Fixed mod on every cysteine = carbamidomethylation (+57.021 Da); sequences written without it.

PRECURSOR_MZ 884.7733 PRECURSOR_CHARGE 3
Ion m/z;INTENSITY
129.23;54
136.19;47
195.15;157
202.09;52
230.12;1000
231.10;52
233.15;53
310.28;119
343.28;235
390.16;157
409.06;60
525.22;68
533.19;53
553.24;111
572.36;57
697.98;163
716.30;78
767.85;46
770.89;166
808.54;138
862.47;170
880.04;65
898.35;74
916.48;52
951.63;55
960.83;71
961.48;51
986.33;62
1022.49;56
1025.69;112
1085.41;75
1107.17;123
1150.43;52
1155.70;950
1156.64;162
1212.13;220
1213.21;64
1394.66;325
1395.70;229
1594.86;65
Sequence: TQLPYEYYSLPFCKPENIVYK
Posterior probability: 0.99
Monoisotopic mass: 2651.2982 Da | Precursor error: -0.0 ppm | Intensity explained: 72% | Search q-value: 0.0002 | Protein match: Transmembrane 9 superfamily member (tm9sf4, F1Q4U1) | Organism: Danio rerio | Residues whose order the peaks leave open: T1-Q2, S9-L10, P11-K14, P15-V19, Y20-K21
Ion assignments: b(2) 230.12 | y(18)++ 1155.70 | y(11) 1394.66 | b(3) 343.28 | y(11) iso1 1395.70 | y(19)++ 1212.13 | y(7) 862.47 | y(18)+++ 770.89 | y(11)++ 697.98 | y(19)+++ 808.54 | y(17)++ 1107.17 | y(2) 310.28 | y(16)++ 1025.69 | y(15)++ 960.83 | y(13) 1594.86 | y(1)-H2O 129.23 | a(2) 202.09 | immonium Y 136.19

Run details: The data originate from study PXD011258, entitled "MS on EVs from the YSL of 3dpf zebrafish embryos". Source organism: Danio rerio. Embryos dissociated with collagenase I; exosomes isolated from supernatant by ultracentrifugation; GFP-trap enrichment; nanoLC C18 100 min gradient on Orbitrap Fusion, HCD with ion trap MS2. Digested with trypsin. Instrument: LTQ Orbitrap (fragmentation by HCD). Low-resolution MS/MS; allow 0.5 m/z on fragment masses.